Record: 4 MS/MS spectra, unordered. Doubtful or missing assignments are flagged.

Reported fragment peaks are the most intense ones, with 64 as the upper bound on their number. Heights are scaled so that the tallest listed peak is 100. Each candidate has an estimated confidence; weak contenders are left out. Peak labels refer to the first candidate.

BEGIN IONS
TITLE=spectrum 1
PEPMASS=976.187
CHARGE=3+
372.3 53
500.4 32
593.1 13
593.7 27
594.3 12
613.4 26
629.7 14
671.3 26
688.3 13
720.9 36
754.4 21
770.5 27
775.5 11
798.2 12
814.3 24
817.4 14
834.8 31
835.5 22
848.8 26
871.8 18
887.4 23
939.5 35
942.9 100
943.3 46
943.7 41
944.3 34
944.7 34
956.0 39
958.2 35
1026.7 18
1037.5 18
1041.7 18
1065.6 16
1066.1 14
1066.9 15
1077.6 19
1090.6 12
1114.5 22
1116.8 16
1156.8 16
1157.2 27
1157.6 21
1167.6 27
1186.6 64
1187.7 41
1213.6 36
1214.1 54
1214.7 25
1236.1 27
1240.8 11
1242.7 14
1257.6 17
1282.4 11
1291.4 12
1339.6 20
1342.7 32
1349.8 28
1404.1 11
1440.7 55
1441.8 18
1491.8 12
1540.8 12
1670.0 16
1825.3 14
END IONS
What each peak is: {"y3": 372.3, "y4": 500.4, "y5": 613.4, "y8": 942.9, "y10": 1186.6, "y11": 1257.6, "y11^2": 629.7, "b11": 1242.7, "b13": 1440.7, "b13^2": 720.9, "b14^2": 770.5, "b15^2": 834.8, "b21^2": 1157.2, "b22^2": 1214.1, "y11-NH3": 1240.8, "y10 iso1": 1187.7, "b13 iso1": 1441.8}
Rank 1: ILTLENLDTNDVVVEAPFTEVLQPQK picked at isotope +1, 0.90
Elemental formula: C131H213N31O44; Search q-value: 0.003; Source protein: Actin-related protein 5 (ARP5, P53946); Position in protein: 264-289

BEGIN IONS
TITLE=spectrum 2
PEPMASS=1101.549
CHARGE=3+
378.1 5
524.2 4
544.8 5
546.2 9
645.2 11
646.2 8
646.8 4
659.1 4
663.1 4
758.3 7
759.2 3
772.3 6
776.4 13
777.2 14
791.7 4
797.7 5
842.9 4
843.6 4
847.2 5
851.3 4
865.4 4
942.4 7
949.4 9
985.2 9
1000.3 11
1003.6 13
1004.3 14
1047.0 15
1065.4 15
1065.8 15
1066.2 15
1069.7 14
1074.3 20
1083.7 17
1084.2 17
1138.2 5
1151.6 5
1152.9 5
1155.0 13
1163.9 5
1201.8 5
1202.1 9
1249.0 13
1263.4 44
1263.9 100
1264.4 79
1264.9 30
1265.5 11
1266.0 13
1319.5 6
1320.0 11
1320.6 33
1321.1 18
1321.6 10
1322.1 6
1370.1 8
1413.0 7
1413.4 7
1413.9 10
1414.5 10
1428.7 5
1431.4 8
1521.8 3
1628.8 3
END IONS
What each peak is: {"y7": 772.3, "y15^2": 865.4, "y23^2": 1263.9, "y23^3": 842.9, "y24^2": 1320.6, "y25^2": 1370.1, "y26^2": 1413.4, "b3": 378.1, "b7": 776.4, "b5-H2O": 546.2, "b6-H2O": 645.2, "b7-H2O": 758.3, "b9-H2O": 942.4, "b16-H2O^2": 851.3, "b7-H2O iso1": 759.2}
Rank 1: DFDVSVIPSLGNNDVFPHNMFALGPTLQTR picked at isotope +1, 0.85
Elemental formula: C148H225N39O45S; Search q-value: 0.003; Source protein: Endopolyphosphatase (PPN1, Q04119); Position in protein: 213-242

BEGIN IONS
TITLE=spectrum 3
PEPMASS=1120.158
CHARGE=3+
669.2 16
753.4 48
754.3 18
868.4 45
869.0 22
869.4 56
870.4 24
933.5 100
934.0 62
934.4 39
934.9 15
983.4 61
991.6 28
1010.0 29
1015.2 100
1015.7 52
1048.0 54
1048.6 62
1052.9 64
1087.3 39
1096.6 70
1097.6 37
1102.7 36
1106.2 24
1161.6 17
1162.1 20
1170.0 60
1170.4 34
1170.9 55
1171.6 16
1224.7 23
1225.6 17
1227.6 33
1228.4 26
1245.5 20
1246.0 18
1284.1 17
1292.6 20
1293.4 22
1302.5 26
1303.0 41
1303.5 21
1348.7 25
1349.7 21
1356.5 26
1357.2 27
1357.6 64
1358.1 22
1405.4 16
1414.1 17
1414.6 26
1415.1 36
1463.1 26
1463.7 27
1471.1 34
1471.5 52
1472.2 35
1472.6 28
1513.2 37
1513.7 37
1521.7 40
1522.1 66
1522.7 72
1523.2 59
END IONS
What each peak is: {"y6": 753.4, "y7": 868.4, "y8": 983.4, "y9": 1096.6, "y10": 1224.7, "y14^2": 869.4, "y15^2": 933.5, "y17^2": 1048.0, "y19^2": 1170.0, "y20^2": 1227.6, "y21^2": 1292.6, "y22^2": 1356.5, "y23^2": 1414.6, "y24^2": 1471.1, "y25^2": 1522.1, "b22^2": 1303.0, "b11-NH3 or b21^2": 1245.5, "y6 iso1": 754.3, "y9 iso1": 1097.6, "y10 iso1": 1225.6}
Rank 1: SNITNDEEDEDNDERNELKIDDLNESYK picked at isotope +2, 0.95
Elemental formula: C135H210N38O62; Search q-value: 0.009; Source protein: General transcription and DNA repair factor IIH subunit TFB1 (TFB1, P32776); Position in protein: 402-429

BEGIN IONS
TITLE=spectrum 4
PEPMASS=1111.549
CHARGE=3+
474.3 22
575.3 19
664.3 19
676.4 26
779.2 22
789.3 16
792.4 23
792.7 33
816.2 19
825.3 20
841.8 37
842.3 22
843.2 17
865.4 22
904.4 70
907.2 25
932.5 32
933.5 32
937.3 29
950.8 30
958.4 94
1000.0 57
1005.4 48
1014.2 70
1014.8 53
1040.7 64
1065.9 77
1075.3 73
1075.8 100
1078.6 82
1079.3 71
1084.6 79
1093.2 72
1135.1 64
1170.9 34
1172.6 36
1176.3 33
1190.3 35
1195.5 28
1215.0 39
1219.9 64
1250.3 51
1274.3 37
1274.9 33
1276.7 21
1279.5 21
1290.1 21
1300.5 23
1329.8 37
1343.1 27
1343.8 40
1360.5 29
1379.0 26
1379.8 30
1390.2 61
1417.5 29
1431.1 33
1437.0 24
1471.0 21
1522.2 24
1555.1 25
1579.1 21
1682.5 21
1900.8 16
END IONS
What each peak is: {"y4": 474.3, "y5": 575.3, "y6": 676.4, "y7": 789.3, "y8": 904.4, "y15^2": 825.3, "y17^2": 932.5, "b14^2": 792.7, "b15^2": 841.8, "b18^2": 1014.2, "b22^2": 1215.0, "b25^2": 1379.0, "b29^2": 1579.1}
Rank 1: DSIVIFDEAHNIDNVCIESLSLDLTTDALR picked at isotope +1, 0.45; or DSIVIFDEAHNIDN[+0.9840]VCIESLSLDLTTDALR, 0.25; or DSIVIFDEAHN[+0.9840]IDNVCIESLSLDLTTDALR, 0.20
Source protein: General transcription and DNA repair factor IIH helicase subunit XPD/RAD3 (RAD3, P06839); Position in protein: 229-258

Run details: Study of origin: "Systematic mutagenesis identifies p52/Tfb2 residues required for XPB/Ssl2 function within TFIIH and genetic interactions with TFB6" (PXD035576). Sampled organism(s): Saccharomyces cerevisiae. Proteolysis was carried out with trypsin. Note that the instrument was Orbitrap Eclipse. Fragment tolerance: 0.5 m/z.